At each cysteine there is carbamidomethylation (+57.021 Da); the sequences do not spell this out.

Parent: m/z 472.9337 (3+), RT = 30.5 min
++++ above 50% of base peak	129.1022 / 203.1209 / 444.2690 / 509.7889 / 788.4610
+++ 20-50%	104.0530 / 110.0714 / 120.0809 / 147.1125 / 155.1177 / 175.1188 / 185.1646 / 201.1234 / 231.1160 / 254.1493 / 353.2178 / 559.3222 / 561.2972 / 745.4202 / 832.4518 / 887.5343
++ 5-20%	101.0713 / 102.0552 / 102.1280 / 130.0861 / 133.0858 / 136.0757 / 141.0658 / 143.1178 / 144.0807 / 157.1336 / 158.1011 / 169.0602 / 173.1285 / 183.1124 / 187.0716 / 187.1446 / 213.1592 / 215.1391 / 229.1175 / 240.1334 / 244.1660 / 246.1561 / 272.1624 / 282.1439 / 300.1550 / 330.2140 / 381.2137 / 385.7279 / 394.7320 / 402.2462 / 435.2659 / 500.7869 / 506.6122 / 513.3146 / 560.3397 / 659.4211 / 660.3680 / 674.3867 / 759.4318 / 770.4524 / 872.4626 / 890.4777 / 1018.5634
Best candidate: EGLVMVEVRKEK (0.99)
Mods: none
Error: -1.0 ppm
Intensity explained: 48%
Bond coverage: 7 of 11
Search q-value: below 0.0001
Protein match: Staphylococcal nuclease domain-containing protein 1 (SND1, Q7KZF4)
Location: 858-869
Residues the ladder does not order: E1-G2, V8-E11
Explained peaks: y1 +K = 147.1125, y5 = 659.4211, y5^2 = 330.2140, y6 +E = 788.4610, y6^2 = 394.7320, y7 +V = 887.5343, y7^2 = 444.2690, y8 +M = 1018.5634, y8^2 = 509.7889, y9^2 +V = 559.3222, b2 +EG = 187.0716, b3 +L = 300.1550, y1-H2O = 129.1022, y1-NH3 = 130.0861, y6-H2O = 770.4524, y6-H2O^2 = 385.7279, y7-H2O^2 = 435.2659, y8-H2O^2 = 500.7869, b2-H2O = 169.0602, b3-H2O = 282.1439, b4-H2O = 381.2137, a1 = 102.0552, a3 = 272.1624, int EVRK = 513.3146, immonium M = 104.0530

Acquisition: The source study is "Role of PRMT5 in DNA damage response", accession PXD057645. Biological source: Homo sapiens. Experimental condition: treatment: untreated. Protease: trypsin. Instrument: Orbitrap Exploris 240, HCD.